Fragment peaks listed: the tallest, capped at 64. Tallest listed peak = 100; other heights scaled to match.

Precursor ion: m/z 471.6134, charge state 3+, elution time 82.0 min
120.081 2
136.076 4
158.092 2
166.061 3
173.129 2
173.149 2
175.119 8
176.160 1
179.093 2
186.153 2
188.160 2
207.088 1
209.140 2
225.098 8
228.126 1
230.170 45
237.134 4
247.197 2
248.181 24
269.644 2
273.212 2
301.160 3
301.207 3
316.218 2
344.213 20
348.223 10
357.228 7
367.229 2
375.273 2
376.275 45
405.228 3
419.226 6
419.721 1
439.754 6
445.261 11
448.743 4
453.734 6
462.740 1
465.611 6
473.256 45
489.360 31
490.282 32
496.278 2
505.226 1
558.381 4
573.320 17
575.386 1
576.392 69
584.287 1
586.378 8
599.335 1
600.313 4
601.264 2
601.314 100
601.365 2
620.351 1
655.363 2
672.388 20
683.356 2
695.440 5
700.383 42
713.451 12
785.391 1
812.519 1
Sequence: (tmt)-NEQVHSLK(tmt) (prob. 0.99)
Formula: C56[13C]8H107N15[15N]2O18; Mass error: -0.4 ppm; Matched intensity: 79%; Backbone bonds with an ion: 7 of 7; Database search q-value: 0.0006; Source protein: Microtubule-associated protein RP/EB family member 2 (MAPRE2, Q15555); Protein's organism: Homo sapiens; Observed mass: 1411.818 Da; Cleavage: one end was not made by the enzyme; Residues the ladder does not order: none
Matched peaks:
120.081 2 ?
136.076 4 ?
158.092 2 ?
166.061 3 ?
173.129 2 ?
173.149 2 ?
175.119 8 ?
176.160 1 ?
179.093 2 ?
186.153 2 ?
188.160 2 ?
207.088 1 int HS-H2O
209.140 2 int VH-CO
225.098 8 int HS
228.126 1 ?
230.170 45 whole tag
237.134 4 int VH
247.197 2 ?
248.181 24 ?
269.644 2 ?
273.212 2 ?
301.160 3 ?
301.207 3 ?
316.218 2 a1
344.213 20 b1
348.223 10 y4-H2O++
357.228 7 y4++
367.229 2 ?
375.273 2 ?
376.275 45 y1
405.228 3 ?
419.226 6 b5++
419.721 1 ?
439.754 6 ?
445.261 11 a2
448.743 4 ?
453.734 6 b6-H2O++
462.740 1 b6++
465.611 6 precursor-H2O+++
473.256 45 b2
489.360 31 y2
490.282 32 ?
496.278 2 ?
505.226 1 ?
558.381 4 y3-H2O
573.320 17 a3
575.386 1 ?
576.392 69 y3
584.287 1 b3-NH3
586.378 8 ?
599.335 1 ?
600.313 4 ?
601.264 2 ?
601.314 100 b3
601.365 2 ?
620.351 1 ?
655.363 2 ?
672.388 20 a4
683.356 2 b4-NH3
695.440 5 y4-H2O
700.383 42 b4
713.451 12 y4
785.391 1 ?
812.519 1 y5

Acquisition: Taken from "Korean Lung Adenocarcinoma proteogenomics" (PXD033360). Source organism: Homo sapiens. Conditions of this sample: material: lung tissue; clinical group: never-smoker lung adenocarcinoma without EGFR or ALK alteration; extract: tryptic peptides, high-pH reversed-phase fraction, global proteome; fraction: 10. The digestion used trypsin. Mass spectrometer: Q Exactive. Fragmentation method: HCD.